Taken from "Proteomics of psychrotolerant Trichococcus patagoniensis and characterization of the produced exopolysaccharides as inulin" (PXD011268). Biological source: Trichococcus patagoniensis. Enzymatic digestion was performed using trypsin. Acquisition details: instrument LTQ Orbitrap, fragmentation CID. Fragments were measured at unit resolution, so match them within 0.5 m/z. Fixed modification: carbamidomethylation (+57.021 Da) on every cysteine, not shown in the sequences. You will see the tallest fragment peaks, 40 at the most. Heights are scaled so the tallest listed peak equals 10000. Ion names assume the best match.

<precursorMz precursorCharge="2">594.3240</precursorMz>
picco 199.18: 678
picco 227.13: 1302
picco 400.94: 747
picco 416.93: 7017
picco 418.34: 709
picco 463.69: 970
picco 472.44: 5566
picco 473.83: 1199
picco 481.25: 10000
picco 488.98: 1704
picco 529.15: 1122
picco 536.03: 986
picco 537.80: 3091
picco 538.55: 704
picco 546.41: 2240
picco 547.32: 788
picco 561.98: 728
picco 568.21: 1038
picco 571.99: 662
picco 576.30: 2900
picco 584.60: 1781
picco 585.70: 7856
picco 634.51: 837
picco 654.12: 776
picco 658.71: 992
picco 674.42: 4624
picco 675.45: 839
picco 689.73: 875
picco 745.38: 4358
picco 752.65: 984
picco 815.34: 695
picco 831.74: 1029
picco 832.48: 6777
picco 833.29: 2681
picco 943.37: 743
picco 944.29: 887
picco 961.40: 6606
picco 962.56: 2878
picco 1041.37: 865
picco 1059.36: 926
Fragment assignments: 199.18 is a2, 227.13 is b2, 416.93 is y7++, 472.44 is y8-H2O++, 481.25 is y8++, 537.80 is y9++, 546.41 is y4, 547.32 is y4 iso1, 585.70 is precursor-H2O++, 674.42 is y5, 675.45 is y5 iso1, 745.38 is y6, 815.34 is y7-NH3, 832.48 is y7, 833.29 is y7 iso1, 943.37 is y8-H2O, 961.40 is y8, 962.56 is y8 iso1, 1041.37 is b9
Peptide: LLESAQENRK
Probability: 0.99
Close rivals: none
Modified residues: none | Calculated monoisotopic mass: 1186.6306 Da | Precursor mass error: +2.4 ppm | Intensity explained: 76% | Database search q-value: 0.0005 | Source protein: Septation ring formation regulator EzrA (ezrA, A0A2T5IR57) | Position in protein: 132-141 | Taxon: Trichococcus patagoniensis